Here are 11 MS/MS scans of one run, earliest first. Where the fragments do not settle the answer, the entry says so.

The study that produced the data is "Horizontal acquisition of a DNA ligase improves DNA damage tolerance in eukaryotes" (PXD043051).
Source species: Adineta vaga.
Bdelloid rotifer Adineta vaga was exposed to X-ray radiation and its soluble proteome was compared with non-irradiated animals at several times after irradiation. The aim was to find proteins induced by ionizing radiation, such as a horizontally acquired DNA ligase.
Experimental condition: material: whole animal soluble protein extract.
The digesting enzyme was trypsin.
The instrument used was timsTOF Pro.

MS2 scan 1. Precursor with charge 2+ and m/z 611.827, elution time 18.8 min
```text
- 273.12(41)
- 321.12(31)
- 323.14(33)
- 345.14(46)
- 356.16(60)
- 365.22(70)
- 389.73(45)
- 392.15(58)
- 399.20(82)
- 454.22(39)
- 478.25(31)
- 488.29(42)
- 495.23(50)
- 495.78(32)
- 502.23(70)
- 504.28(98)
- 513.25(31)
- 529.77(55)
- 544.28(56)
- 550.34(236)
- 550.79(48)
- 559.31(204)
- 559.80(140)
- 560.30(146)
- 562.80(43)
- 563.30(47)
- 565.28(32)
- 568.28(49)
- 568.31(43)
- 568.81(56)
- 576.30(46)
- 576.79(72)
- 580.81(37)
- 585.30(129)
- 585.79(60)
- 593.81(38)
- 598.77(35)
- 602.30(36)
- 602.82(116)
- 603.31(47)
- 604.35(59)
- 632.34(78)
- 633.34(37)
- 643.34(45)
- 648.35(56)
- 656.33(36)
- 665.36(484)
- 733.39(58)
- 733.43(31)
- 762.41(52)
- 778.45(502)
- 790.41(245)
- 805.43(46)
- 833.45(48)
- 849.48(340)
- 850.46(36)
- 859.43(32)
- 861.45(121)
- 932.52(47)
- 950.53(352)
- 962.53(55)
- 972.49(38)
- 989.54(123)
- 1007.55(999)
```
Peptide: SQGTALDK[Carbamidomethyl]FAK
Confidence: more likely than not
Neutral mass: 1221.639 Da
What each peak is: 273.12 = b3, 356.16 = b4-H2O, 365.22 = y3, 389.73 = y6(2+), 504.28 = y9(2+), 529.77 = b10-H2O(2+), 550.34 = y4, 559.31 = y10-H2O(2+), 559.80 = y10-NH3(2+), 560.30 = y10-NH3(2+) 13C, 568.31 = y10(2+), 568.81 = y10(2+) 13C, 602.82 = parent-H2O(2+), 603.31 = parent-NH3(2+), 665.36 = y5, 778.45 = y6, 849.48 = y7, 932.52 = y8-H2O, 950.53 = y8, 989.54 = y9-H2O, 1007.55 = y9

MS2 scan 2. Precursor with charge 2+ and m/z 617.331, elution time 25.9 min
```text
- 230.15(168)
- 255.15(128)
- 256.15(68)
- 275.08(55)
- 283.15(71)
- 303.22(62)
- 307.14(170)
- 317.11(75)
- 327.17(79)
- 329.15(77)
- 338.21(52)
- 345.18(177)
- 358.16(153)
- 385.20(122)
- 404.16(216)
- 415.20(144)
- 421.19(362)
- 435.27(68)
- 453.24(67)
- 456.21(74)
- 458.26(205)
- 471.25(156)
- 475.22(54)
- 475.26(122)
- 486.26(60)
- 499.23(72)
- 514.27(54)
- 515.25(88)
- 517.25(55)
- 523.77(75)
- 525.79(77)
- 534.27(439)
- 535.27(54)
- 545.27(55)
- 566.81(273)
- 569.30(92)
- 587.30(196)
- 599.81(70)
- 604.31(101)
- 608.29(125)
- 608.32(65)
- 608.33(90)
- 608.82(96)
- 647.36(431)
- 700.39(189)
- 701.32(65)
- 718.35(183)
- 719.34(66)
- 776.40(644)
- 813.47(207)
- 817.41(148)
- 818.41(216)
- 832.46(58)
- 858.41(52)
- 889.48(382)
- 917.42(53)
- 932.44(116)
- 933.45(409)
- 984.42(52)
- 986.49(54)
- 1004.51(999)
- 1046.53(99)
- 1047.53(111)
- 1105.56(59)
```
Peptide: no peptide assigned
Neutral mass: 1232.647 Da

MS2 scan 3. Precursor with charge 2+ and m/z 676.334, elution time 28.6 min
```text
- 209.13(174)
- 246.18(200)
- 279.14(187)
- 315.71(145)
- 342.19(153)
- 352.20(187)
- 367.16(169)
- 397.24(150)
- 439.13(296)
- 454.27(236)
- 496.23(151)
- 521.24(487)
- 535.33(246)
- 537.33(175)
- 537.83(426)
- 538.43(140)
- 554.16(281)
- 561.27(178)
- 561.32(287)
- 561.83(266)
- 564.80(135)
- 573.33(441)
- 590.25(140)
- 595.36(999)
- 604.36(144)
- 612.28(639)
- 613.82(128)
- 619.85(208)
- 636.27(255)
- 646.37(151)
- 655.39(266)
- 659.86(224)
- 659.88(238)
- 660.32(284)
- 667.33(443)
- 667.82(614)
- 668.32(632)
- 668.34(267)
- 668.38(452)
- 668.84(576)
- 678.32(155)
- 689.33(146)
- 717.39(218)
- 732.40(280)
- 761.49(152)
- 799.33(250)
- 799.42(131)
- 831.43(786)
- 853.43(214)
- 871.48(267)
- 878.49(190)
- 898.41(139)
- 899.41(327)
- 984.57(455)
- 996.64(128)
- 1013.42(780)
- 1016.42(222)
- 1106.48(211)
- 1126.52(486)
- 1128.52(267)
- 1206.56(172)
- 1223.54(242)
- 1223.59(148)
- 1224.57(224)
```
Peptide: KPLDVYDC[Carbamidomethyl]DVK
Confidence: highly likely
Not ruled out: KPIDVYDC[Carbamidomethyl]DVK - less likely
I/L variants: identical fragment masses.
Bonds covered: 9 of 10
Neutral mass: 1350.653 Da
Termini: one end was not made by the enzyme
Order taken from the database: V10-K11
What each peak is (top candidate): 209.13 = b2-NH3, 246.18 = y2, 454.27 = b4, 496.23 = b8(2+), 521.24 = y4, 535.33 = b5-H2O, 554.16 = internal YDC[Carbamidomethyl]D, 612.28 = y10(2+), 636.27 = y5, 667.33 = parent-H2O(2+), 667.82 = parent-NH3(2+), 668.32 = parent-NH3(2+) 13C, 799.33 = y6, 831.43 = b7, 898.41 = y7, 1013.42 = y8, 1106.48 = b9, 1126.52 = y9, 1206.56 = y10-NH3, 1223.54 = y10

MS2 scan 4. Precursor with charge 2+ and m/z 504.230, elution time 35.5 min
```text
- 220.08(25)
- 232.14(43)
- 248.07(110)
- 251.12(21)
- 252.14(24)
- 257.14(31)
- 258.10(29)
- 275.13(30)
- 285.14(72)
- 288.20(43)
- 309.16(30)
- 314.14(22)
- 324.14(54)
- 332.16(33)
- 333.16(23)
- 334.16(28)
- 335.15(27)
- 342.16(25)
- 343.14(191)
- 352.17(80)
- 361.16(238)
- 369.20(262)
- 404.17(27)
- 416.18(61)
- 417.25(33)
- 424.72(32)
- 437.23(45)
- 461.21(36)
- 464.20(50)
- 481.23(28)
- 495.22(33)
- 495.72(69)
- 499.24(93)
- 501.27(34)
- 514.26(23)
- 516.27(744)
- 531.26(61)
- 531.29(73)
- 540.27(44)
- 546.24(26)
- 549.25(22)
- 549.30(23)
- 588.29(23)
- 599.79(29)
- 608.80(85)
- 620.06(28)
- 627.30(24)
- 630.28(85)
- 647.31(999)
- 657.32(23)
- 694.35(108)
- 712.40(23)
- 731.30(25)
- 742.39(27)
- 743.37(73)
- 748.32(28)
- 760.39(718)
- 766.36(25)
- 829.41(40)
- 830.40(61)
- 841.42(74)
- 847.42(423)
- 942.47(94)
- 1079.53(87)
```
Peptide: C[Carbamidomethyl]SLMFHGR
Confidence: almost certain
Bonds covered: 6 of 7
Neutral mass: 1006.445 Da
Termini: one end was not made by the enzyme
Order taken from the database: G7-R8
What each peak is: 220.08 = a2, 232.14 = y2, 248.07 = b2, 257.14 = internal FH-CO, 285.14 = internal FH, 332.16 = internal SLM, 333.16 = a3, 342.16 = internal FHG, 343.14 = b3-H2O, 352.17 = y3-NH3, 361.16 = b3, 369.20 = y3, 495.22 = parent-H2O(2+), 495.72 = parent-NH3(2+), 499.24 = y4-NH3, 516.27 = y4, 630.28 = y5-NH3, 647.31 = y5, 743.37 = y6-NH3, 760.39 = y6, 829.41 = y7-H2O, 830.40 = y7-NH3, 847.42 = y7

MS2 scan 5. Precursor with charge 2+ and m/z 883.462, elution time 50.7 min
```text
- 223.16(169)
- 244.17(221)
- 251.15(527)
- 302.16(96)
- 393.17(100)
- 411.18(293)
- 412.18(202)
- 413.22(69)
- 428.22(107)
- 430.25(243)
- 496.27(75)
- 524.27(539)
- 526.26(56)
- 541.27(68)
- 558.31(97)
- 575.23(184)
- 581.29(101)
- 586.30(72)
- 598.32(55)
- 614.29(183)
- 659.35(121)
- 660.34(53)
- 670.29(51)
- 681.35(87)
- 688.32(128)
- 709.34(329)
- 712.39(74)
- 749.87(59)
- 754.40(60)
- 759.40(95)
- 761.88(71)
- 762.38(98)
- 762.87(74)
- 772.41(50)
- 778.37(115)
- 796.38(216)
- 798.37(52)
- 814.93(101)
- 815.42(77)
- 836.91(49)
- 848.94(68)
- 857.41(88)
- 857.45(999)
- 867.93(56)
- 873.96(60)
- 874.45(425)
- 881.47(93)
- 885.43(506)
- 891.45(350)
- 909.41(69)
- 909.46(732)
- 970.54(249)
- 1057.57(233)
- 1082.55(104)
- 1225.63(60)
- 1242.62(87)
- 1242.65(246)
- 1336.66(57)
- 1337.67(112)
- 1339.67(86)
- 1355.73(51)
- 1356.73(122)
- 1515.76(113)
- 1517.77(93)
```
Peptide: no peptide assigned
Neutral mass: 1764.909 Da

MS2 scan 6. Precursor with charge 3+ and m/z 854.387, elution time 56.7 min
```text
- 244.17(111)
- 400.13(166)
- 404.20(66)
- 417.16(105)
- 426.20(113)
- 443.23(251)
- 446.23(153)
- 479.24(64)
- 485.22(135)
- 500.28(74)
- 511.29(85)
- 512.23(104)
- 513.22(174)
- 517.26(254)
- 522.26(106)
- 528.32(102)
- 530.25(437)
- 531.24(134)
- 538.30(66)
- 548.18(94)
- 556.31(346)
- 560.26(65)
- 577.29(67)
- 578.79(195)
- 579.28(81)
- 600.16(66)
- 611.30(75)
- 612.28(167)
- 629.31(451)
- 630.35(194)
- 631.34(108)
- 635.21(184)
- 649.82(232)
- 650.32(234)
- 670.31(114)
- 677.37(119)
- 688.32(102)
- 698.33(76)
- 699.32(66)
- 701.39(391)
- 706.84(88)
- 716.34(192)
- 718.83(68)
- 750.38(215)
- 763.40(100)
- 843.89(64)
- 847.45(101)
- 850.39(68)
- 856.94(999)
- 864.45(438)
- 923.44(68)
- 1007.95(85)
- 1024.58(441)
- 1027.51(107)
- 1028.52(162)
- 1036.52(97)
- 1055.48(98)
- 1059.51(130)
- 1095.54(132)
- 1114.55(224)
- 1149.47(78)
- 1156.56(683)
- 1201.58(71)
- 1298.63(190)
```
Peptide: QC[Propionamide]QVVSC[Carbamidomethyl]TGDNPSSYYALASDPK
Confidence: more likely than not
Neutral mass: 2560.139 Da
What each peak is: 244.17 = y2, 446.23 = y4, 512.23 = b4-H2O, 513.22 = b4-NH3, 517.26 = y5, 530.25 = b4, 611.30 = b5-H2O, 612.28 = b5-NH3, 629.31 = b5, 630.35 = y6, 649.82 = y12(2+), 650.32 = y12(2+) 13C, 698.33 = b6-H2O, 699.32 = b6-NH3, 701.39 = y7, 706.84 = y13(2+), 716.34 = b6, 864.45 = y8, 1007.95 = y19-NH3(2+), 1027.51 = y9, 1114.55 = y10, 1149.47 = b10, 1201.58 = y11, 1298.63 = y12

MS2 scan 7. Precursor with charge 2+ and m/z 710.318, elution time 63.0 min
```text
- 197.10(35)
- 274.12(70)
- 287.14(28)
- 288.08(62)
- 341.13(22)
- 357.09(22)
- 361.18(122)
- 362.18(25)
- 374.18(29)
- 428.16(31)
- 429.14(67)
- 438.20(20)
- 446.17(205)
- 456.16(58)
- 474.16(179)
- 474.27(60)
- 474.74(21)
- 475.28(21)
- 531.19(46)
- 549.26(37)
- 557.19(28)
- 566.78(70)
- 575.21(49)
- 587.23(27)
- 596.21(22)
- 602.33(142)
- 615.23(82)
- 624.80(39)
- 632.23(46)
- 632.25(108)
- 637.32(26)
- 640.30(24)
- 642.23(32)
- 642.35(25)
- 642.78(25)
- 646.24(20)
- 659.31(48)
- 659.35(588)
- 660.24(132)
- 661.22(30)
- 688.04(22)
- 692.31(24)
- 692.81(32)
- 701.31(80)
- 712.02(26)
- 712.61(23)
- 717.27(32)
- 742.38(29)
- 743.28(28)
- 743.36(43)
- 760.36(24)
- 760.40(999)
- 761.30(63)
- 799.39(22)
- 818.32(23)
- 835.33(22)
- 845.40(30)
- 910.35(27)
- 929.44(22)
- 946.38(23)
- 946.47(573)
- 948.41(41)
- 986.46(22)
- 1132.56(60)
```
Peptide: no confident match
Neutral mass: 1418.621 Da

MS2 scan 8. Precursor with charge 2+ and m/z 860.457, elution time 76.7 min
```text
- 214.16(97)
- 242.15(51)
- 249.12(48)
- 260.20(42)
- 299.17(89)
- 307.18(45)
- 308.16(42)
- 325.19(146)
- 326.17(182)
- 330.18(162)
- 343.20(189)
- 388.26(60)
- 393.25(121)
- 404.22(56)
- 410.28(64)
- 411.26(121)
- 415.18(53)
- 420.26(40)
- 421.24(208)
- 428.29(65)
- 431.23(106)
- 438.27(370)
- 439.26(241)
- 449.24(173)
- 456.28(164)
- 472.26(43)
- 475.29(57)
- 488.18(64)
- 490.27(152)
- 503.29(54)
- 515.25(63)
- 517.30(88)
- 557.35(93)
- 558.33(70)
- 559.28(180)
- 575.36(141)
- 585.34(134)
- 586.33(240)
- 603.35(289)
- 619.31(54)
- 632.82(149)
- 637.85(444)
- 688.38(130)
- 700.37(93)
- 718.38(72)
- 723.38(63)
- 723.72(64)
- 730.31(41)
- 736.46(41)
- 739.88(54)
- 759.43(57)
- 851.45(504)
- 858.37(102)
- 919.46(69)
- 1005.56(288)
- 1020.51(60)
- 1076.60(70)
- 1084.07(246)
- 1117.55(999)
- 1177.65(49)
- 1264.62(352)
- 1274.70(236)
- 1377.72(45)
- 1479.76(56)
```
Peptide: no peptide assigned
Neutral mass: 1718.899 Da

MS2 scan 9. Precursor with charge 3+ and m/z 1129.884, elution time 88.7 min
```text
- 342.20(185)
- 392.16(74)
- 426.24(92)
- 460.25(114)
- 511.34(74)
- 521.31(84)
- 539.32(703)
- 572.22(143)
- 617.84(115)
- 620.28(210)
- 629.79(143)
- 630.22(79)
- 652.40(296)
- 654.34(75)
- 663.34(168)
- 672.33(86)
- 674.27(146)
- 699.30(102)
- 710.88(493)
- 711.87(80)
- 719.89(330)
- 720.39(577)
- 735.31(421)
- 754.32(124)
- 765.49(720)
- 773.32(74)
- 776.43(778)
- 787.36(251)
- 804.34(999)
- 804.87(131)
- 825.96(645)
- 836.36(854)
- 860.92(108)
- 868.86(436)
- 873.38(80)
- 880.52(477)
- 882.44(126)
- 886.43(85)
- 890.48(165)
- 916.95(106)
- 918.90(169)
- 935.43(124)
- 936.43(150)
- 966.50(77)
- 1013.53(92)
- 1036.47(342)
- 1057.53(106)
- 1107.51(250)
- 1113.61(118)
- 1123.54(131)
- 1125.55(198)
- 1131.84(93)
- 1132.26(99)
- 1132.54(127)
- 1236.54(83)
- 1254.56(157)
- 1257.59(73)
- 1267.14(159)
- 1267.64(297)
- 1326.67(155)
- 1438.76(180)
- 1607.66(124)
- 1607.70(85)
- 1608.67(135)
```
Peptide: ISGPAIIIDPSC[Carbamidomethyl]TILVEPS[Formyl]C[Carbamidomethyl]EATVTDC[Carbamidomethyl]GDIR
Confidence: highly likely
Bonds covered: 16 of 30
Protein match: 5-oxoprolinase (XAT740_LOCUS22880, A0A814VDI0)
Position in protein: 614-644
Neutral mass: 3386.630 Da
Order taken from the database: I1-A5, P10-I14, V16-E17, P18-C20, G28-R31
What each peak is: 342.20 = internal IID, 426.24 = b5, 460.25 = y4, 521.31 = b6-H2O, 539.32 = b6, 620.28 = y5, 652.40 = b7, 735.31 = y6, 765.49 = b8, 836.36 = y7, 880.52 = b9, 918.90 = y16(2+), 935.43 = y8, 1036.47 = y9, 1107.51 = y10, 1236.54 = y11, 1254.56 = y22(2+), 1438.76 = b14, 1608.67 = y14

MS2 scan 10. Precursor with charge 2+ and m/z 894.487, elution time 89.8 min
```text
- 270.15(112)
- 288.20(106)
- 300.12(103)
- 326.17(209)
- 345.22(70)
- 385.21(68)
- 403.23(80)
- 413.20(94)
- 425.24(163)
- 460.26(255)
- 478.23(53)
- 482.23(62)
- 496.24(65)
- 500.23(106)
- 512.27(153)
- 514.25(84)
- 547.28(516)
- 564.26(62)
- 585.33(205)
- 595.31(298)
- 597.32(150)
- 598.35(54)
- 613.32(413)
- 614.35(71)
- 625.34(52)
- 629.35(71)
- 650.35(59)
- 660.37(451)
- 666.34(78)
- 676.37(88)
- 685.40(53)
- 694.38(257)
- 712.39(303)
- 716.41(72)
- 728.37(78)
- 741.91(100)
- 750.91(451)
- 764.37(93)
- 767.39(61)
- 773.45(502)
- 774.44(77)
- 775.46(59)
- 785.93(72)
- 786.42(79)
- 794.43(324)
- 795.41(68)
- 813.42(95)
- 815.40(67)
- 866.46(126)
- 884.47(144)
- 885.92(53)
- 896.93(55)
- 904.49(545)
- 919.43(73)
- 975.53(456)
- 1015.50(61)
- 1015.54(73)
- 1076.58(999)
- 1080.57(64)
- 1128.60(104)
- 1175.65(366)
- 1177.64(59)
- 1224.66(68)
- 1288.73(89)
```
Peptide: VTSPDLVTAMILSGDLR
Confidence: almost certain
Bonds covered: 14 of 16
Neutral mass: 1786.959 Da
Termini: one end was not made by the enzyme
Order taken from the database: V1-T2, L16-R17
What each peak is: 270.15 = b3-H2O, 288.20 = y2, 326.17 = internal PDL, 385.21 = b4, 403.23 = y3, 413.20 = internal SPDL, 425.24 = internal PDLV, 460.26 = y4, 482.23 = b5-H2O, 500.23 = b5, 547.28 = y5, 585.33 = a6, 595.31 = b6-H2O, 597.32 = internal PDLVTA, 613.32 = b6, 660.37 = y6, 694.38 = b7-H2O, 712.39 = b7, 741.91 = y14-H2O(2+), 750.91 = y14(2+), 773.45 = y7, 794.43 = y15(2+), 813.42 = b8, 866.46 = b9-H2O, 884.47 = b9, 904.49 = y8, 975.53 = y9, 1015.50 = b10, 1076.58 = y10, 1128.60 = b11, 1175.65 = y11, 1288.73 = y12

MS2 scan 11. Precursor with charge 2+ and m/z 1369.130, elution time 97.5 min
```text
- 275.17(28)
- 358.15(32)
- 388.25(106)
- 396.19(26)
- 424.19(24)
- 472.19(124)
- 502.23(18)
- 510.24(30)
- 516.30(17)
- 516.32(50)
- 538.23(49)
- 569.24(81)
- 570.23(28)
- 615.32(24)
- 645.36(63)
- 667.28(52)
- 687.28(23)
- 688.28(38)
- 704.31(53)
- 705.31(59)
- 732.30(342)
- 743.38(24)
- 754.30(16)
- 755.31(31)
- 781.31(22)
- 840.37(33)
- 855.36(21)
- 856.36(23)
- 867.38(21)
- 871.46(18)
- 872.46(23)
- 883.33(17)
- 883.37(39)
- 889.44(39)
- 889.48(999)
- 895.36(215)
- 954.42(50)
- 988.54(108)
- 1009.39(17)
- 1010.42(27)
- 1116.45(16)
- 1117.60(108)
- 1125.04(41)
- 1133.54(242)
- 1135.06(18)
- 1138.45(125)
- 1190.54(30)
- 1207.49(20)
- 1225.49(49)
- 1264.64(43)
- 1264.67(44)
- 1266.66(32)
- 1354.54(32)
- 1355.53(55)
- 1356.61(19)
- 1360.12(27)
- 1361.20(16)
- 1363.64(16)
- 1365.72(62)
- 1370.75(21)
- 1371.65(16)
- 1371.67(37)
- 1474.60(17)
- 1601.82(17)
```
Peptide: C[Pyro-carbamidomethyl]TLNPYYNESFTFEVPFEQIQK
Confidence: more likely than not
Neutral mass: 2736.245 Da
What each peak is: 275.17 = y2, 358.15 = b3, 388.25 = y3, 396.19 = internal FTF, 424.19 = internal PYY, 472.19 = b4, 502.23 = internal PFEQ, 516.32 = y4, 538.23 = internal NPYY, 569.24 = b5, 615.32 = internal PFEQI, 645.36 = y5, 667.28 = internal PYYNE, 704.31 = a6, 732.30 = b6, 743.38 = internal PFEQIQ, 867.38 = a7, 871.46 = y7-H2O, 872.46 = y7-NH3, 889.48 = y7, 895.36 = b7, 988.54 = y8, 1117.60 = y9, 1125.04 = y18-NH3(2+), 1133.54 = y18(2+), 1138.45 = b9, 1190.54 = y19(2+), 1207.49 = b10-H2O, 1225.49 = b10, 1264.67 = y10, 1354.54 = b11-H2O, 1355.53 = b11-NH3, 1360.12 = parent-H2O(2+), 1365.72 = y11